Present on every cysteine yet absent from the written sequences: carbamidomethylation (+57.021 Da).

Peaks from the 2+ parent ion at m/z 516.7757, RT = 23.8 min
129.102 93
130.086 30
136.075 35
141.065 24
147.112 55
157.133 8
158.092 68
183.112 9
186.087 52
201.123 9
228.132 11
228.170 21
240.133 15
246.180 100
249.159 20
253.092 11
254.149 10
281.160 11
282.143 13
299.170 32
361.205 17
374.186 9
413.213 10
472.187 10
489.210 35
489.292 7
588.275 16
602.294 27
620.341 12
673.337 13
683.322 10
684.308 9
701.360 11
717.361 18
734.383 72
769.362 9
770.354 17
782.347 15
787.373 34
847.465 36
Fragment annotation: 147.112 (y1), 246.180 (y2), 361.205 (y3), 620.341 (y5), 734.383 (y6), 847.465 (y7), 186.087 (b2), 299.170 (b3), 413.213 (b4), 787.373 (b7), 129.102 (y1-H2O), 130.086 (y1-NH3), 228.170 (y2-H2O), 717.361 (y6-NH3), 281.160 (b3-H2O), 282.143 (b3-NH3), 769.362 (b7-H2O), 770.354 (b7-NH3), 158.092 (a2), 228.132 (int. IN), 374.186 (int. NMK), 489.210 (int. NMKD)
Top candidate: NAINMKDVK 0.99
Precursor error: -6.3 ppm
Share of listed intensity explained: 75%
Bond coverage: 6 of 8
Protein: Synaptotagmin-1 (SYT1, P21579)
Location: 100-108
Protein's organism: Homo sapiens
Measured neutral mass: 1031.537 Da
Residues whose order the peaks leave open: N1-A2, M5-K6

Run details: The sample was sourced from Homo sapiens. The protease here was trypsin. Fragmentation | HCD.